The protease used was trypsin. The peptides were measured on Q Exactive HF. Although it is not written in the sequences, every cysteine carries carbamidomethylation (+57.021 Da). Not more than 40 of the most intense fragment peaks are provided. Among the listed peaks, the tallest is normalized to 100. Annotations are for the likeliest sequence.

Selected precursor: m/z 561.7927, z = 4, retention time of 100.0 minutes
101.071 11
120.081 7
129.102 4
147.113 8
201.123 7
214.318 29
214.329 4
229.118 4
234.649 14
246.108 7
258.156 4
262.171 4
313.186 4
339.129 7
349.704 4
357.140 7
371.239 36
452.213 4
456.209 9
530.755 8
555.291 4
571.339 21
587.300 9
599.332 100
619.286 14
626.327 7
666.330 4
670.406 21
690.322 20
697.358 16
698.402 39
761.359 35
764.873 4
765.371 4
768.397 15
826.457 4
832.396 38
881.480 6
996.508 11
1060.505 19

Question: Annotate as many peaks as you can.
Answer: 147.113 y1 +K, 619.286 y5, 690.322 y6 +A, 761.359 y7 +A, 832.396 y8 +A, 1060.505 y10 +DI, 530.755 y10^2, 587.300 y11^2 +I, 666.330 y13^2 +GT, 258.156 b2 +TR, 371.239 b3 +I, 234.649 b4^2 +P, 599.332 b5 +M, 698.402 b6 +V, 349.704 b6^2, 826.457 b7 +Q, 129.102 y1-18, 555.291 y5-64, 626.327 y6-64, 697.358 y7-64, 768.397 y8-64, 881.480 y9-64, 996.508 y10-64, 764.873 y15-18^2, 765.371 y15-17^2, 571.339 a5, 670.406 a6, 201.123 ID-28 internal, 229.118 ID internal, 246.108 SGT internal, 101.071 Imm-Q

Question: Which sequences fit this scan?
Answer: TRIPMVQSGTIDIAAASM[+15.9949]THK (prob. 0.99)

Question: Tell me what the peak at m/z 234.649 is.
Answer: The signal at m/z 234.649 corresponds to b4^2, namely the first 4 residues (TRIP), charge 2+.